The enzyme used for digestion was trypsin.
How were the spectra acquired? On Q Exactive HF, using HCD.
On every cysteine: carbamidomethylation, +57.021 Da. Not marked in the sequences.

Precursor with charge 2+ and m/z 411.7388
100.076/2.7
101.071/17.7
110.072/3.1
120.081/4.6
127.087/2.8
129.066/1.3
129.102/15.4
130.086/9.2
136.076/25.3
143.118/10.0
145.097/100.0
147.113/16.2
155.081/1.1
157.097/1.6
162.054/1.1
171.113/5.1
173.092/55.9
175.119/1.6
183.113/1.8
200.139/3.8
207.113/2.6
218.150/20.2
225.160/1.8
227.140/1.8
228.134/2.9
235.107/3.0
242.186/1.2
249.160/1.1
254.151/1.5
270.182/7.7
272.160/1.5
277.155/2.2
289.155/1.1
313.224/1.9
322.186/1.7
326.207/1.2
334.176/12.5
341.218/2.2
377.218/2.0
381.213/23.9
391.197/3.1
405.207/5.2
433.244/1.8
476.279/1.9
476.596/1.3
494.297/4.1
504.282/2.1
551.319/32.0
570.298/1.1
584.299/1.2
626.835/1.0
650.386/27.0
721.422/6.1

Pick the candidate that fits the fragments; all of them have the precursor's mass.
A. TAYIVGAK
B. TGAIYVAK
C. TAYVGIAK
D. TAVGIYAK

TAVGIYAK, option D.

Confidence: 99%
Annotated peaks: y1 (147.113) | y2 (218.150) | y3 (381.213) | y4 (494.297) | y5 (551.319) | y6 (650.386) | y7 (721.422) | b2 (173.092) | b3 (272.160) | y1-H2O (129.102) | y1-NH3 (130.086) | y2-H2O (200.139) | b2-H2O (155.081) | b3-H2O (254.151) | a2 (145.097) | AV-CO internal (143.118) | VG internal (157.097) | AV internal (171.113) | YA-CO internal (207.113) | AVG internal (228.134) | YA internal (235.107) | IY-CO internal (249.160) | VGI internal (270.182) | IY internal (277.155) | GIY internal (334.176) | AVGI internal (341.218) | VGIY internal (433.244) | Imm-Y (136.076)